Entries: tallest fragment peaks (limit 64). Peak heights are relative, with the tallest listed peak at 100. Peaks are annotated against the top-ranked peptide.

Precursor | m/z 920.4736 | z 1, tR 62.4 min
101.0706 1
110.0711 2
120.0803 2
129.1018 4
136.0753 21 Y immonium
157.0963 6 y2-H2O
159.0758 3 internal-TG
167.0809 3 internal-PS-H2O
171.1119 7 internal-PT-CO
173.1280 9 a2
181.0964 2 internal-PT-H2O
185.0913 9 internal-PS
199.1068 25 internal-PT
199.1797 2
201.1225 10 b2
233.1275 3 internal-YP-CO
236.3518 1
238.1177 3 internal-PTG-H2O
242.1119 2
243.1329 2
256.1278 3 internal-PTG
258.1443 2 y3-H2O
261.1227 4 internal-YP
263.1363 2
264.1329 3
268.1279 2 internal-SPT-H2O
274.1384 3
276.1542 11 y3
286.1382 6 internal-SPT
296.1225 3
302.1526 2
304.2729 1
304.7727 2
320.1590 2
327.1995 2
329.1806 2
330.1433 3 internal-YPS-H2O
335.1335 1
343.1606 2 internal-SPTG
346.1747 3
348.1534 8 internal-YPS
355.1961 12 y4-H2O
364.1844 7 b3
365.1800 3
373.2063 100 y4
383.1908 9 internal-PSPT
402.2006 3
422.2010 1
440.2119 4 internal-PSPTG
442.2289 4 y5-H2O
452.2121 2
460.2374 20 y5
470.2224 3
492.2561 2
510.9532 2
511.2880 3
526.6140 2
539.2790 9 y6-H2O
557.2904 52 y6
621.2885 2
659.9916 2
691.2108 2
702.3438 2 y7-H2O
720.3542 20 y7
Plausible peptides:
#1 SIYPSPTGV - 99%
Formula: C42H65N9O14
Theoretical neutral mass: 919.4651 Da
Error: +1.3 ppm
Matched intensity: 85%
Observed mass: 919.466 Da
Order taken from the database: S1-I2, T7-V9

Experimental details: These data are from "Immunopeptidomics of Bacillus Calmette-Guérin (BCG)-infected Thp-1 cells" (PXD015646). Recorded for this sample: organism: Homo sapiens infected with Mycobacterium bovis BCG; strain: THP-1; material: macrophage-like cells (PMA-differentiated); treatment: infection with BCG-GFP; extract: HLA class I-bound peptides (W6/32 immunoprecipitation); fraction: pooled odd HPLC fractions. No digest: the peptides were measured without adding a protease. Spectrometer: Orbitrap Fusion Lumos.